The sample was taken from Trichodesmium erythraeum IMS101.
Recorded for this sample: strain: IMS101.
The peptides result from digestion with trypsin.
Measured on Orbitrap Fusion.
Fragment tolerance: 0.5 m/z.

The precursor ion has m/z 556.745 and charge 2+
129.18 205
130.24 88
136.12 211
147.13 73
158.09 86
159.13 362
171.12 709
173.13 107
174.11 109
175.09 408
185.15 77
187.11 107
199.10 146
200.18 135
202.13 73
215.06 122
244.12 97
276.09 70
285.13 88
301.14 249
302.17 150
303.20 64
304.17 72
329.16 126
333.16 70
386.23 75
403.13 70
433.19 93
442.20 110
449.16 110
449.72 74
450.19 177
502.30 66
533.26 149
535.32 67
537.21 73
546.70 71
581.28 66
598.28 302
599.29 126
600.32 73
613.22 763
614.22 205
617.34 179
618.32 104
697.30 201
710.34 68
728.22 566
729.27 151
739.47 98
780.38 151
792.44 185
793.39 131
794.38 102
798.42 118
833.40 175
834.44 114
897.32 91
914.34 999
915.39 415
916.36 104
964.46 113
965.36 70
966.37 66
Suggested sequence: VVWDYC[+57.0215]DR
Chance of being right: 99%
Alternative assignments: none in contention
Molecular formula: C49H69N13O15S | Intensity explained: 49% | Cleavages seen: 5 of 7 | Neutral mass: 1111.475 Da
Peak identities: 175.09 -> y1 +R; 450.19 -> y3 +C[+57.0215]D; 613.22 -> y4 +Y; 728.22 -> y5 +D; 914.34 -> y6 +W; 199.10 -> b2 +VV; 158.09 -> y1-NH3; 710.34 -> y5-H2O; 897.32 -> y6-NH3; 171.12 -> a2; 136.12 -> Imm-Y; 159.13 -> Imm-W; 614.22 -> y4 isotope; 729.27 -> y5 isotope; 915.39 -> y6 isotope